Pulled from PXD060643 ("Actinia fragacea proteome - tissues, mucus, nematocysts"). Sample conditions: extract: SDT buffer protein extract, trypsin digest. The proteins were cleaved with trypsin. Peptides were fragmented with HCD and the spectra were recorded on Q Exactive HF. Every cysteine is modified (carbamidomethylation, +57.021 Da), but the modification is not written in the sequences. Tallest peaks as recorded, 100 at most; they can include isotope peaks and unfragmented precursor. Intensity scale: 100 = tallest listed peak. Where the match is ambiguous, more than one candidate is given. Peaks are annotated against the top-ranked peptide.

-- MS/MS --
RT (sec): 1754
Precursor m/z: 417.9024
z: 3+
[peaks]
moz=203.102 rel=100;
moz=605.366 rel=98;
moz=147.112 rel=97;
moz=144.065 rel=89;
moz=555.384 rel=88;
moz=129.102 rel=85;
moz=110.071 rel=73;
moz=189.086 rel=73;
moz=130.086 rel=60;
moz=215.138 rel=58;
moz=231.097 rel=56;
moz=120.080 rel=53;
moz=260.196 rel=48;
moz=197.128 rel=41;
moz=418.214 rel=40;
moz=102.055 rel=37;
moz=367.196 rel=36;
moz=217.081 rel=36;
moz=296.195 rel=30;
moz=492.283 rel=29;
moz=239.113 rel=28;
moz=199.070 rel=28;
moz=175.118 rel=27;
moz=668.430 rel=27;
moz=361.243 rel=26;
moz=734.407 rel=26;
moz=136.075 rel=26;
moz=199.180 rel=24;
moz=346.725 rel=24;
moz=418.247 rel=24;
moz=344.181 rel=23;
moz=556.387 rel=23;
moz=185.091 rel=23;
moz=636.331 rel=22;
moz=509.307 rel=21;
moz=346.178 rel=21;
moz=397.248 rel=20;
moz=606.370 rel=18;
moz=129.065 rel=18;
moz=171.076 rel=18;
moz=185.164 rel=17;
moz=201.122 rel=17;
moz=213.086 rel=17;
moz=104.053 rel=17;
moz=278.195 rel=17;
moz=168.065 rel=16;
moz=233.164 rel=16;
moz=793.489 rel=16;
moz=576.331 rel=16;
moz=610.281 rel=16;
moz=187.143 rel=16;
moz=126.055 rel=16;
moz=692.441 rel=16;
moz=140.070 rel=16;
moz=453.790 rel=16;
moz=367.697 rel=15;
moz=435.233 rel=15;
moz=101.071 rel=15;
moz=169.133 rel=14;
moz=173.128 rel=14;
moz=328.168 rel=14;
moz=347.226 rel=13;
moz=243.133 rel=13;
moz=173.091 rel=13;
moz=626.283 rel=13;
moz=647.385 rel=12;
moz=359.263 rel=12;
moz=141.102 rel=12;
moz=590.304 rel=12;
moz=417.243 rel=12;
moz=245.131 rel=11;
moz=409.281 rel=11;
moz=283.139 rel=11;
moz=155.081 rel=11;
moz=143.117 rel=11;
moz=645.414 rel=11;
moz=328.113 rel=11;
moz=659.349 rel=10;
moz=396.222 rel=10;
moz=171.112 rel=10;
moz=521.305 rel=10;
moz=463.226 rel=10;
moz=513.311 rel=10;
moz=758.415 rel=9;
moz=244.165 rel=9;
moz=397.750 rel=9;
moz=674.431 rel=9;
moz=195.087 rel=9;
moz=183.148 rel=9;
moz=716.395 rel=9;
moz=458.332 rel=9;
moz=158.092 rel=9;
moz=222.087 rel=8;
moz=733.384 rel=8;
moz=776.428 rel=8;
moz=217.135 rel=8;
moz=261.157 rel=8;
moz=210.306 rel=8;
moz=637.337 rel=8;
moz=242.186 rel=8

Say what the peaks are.
| m/z | ion |
|---|---|
| 147.112 | y1 |
| 260.196 | y2 |
| 359.263 | y3 |
| 458.332 | y4 |
| 555.384 | y5 |
| 278.195 | y5++ |
| 692.441 | y6 |
| 346.725 | y6++ |
| 793.489 | y7 |
| 397.248 | y7++ |
| 453.790 | y8++ |
| 217.081 | b2 |
| 129.102 | y1-H2O |
| 130.086 | y1-NH3 |
| 242.186 | y2-H2O |
| 509.307 | y9-H2O++ |
| 199.070 | b2-H2O |
| 328.113 | b3-H2O |
| 189.086 | a2 |
| 296.195 | int(PVV) |
| 344.181 | int(TEI) |
| 409.281 | int(PVVL) |
| 435.233 | int(THPV) |
| 102.055 | immonium E |
| 110.071 | immonium H |
| 347.226 | y6++ 13C |
| 397.750 | y7++ 13C |
| 556.387 | y5 13C |

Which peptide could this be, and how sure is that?
DTEITHPVVLK, probability 99%